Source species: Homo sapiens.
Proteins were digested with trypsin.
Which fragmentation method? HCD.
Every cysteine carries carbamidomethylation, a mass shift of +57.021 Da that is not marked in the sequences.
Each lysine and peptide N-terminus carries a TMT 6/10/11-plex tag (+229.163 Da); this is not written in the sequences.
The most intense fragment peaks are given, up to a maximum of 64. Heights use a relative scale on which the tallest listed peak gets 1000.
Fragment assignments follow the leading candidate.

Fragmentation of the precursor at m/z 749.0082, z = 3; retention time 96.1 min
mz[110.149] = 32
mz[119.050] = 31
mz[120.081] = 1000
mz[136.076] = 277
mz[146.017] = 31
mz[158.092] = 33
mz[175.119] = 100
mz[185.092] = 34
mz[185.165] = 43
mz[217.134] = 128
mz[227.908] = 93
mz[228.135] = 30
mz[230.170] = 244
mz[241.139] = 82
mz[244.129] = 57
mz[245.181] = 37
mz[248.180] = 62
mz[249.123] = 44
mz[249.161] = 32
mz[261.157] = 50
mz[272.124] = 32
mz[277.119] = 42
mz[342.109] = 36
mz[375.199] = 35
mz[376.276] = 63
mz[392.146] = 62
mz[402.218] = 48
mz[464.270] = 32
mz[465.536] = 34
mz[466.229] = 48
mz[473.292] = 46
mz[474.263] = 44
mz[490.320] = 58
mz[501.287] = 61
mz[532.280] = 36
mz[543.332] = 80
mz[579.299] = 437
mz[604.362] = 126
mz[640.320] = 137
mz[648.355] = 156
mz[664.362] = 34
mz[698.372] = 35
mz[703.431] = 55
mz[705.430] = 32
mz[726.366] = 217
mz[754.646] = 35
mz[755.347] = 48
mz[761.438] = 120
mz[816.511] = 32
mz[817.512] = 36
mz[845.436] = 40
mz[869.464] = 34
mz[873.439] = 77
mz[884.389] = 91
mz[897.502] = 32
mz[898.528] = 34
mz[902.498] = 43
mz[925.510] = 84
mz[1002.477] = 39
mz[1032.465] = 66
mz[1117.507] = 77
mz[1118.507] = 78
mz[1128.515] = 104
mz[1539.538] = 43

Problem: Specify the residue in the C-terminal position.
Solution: R, that is, arginine.

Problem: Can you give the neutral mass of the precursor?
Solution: 2244.003 Da, calculated as (m/z − 1.00728) × 3.

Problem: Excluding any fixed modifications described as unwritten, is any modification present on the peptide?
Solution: None to report.

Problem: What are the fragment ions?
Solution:
* 120.081 = imm. F
* 158.092 = y1-NH3
* 175.119 = y1
* 230.170 = cleaved tag
* 249.123 = int. FE-CO
* 277.119 = int. FE
* 392.146 = int. FED
* 464.270 = b2
* 579.299 = b3
* 640.320 = y5
* 698.372 = a4
* 726.366 = b4
* 755.347 = y6
* 845.436 = a5
* 873.439 = b5
* 884.389 = y7
* 1002.477 = b6
* 1117.507 = b7
* 1118.507 = b7 isotope
* 1128.515 = y9

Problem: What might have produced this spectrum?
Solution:
1) SFDFFEDPFEDFFGNR: 99%